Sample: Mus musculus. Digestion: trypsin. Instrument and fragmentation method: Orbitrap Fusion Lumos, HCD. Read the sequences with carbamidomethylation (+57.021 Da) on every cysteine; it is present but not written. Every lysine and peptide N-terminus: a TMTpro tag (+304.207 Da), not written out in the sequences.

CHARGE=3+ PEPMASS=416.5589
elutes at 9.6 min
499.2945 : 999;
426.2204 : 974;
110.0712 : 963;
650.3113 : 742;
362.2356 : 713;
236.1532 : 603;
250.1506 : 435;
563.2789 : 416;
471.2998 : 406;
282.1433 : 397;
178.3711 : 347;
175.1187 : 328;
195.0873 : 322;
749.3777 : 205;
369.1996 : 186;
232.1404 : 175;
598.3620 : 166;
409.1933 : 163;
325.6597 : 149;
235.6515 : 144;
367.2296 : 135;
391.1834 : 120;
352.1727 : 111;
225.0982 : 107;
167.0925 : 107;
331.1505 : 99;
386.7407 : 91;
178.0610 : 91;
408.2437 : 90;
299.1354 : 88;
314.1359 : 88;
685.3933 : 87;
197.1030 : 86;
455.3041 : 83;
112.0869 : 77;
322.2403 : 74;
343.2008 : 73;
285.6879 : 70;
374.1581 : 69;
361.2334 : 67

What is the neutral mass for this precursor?
1246.655 Da, the result of (m/z minus 1.00728) times 3.

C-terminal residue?
Arginine (R).

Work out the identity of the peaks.
y1 at 175.12, y2 at 232.14, y3 at 369.20, y4 at 426.22, y5 at 563.28, y5²⁺ at 282.14, y6 at 650.31, y6²⁺ at 325.66, y7 at 749.38, b1 at 362.24, b2 at 499.29, b2²⁺ at 250.15, b3 at 598.36, b4 at 685.39, b4²⁺ at 343.20, y3-NH3 at 352.17, y4-NH3 at 409.19, a2 at 471.30, internal-HG-CO at 167.09, internal-HG at 195.09, internal-SH-CO at 197.10, internal-SH at 225.10, Imm-H at 110.07, Imm-R-NH3 at 112.09

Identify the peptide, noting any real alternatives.
GHVSHGHGR (99%)

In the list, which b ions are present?
b1, b2, b3 and b4.

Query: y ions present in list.
y1, y2, y3, y4, y5, y6 and y7.

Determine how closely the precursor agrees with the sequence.
The theoretical value, m/z 416.5607, yields a relative error of -4.4 ppm.

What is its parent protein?
Large ribosomal subunit protein uL15 (Rpl27a, P14115), residues 13 to 21.